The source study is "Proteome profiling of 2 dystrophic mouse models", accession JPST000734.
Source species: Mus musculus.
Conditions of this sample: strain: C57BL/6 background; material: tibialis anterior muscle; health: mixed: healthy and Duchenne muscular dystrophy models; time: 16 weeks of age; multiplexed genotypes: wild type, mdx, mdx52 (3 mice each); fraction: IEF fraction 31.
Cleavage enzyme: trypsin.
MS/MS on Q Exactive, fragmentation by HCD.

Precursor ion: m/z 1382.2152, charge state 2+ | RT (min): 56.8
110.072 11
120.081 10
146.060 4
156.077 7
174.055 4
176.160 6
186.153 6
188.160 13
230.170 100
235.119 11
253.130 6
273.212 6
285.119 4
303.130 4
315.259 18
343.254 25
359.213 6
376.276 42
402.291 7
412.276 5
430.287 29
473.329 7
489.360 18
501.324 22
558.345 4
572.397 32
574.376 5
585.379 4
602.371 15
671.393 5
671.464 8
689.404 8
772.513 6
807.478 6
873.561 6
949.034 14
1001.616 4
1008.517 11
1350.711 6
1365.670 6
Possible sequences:
  [TMT6plex]-LSATSTW[Dioxidation]LEDEGFGATTVM[Oxidation]LK[TMT6plex] (tentative, 40%)
  anything else (tentative, 60%)
Measured neutral mass: 2762.416 Da
Peak annotations:
110.072 11 ?
120.081 10 imm(F)
146.060 4 ?
156.077 7 ?
174.055 4 ?
176.160 6 ?
186.153 6 ?
188.160 13 ?
230.170 100 whole tag
235.119 11 ?
253.130 6 ?
273.212 6 ?
285.119 4 ?
303.130 4 ?
315.259 18 a1
343.254 25 b1
359.213 6 ?
376.276 42 y1
402.291 7 a2
412.276 5 b2-H2O
430.287 29 b2
473.329 7 a3
489.360 18 y2
501.324 22 b3
558.345 4 ?
572.397 32 y3-CH4SO
574.376 5 a4
585.379 4 ?
602.371 15 b4
671.393 5 b5-H2O
671.464 8 y4-CH4SO
689.404 8 b5
772.513 6 y5-CH4SO
807.478 6 ?
873.561 6 y6-CH4SO
949.034 14 ?
1001.616 4 y8-CH4SO
1008.517 11 b7
1350.711 6 ?
1365.670 6 b10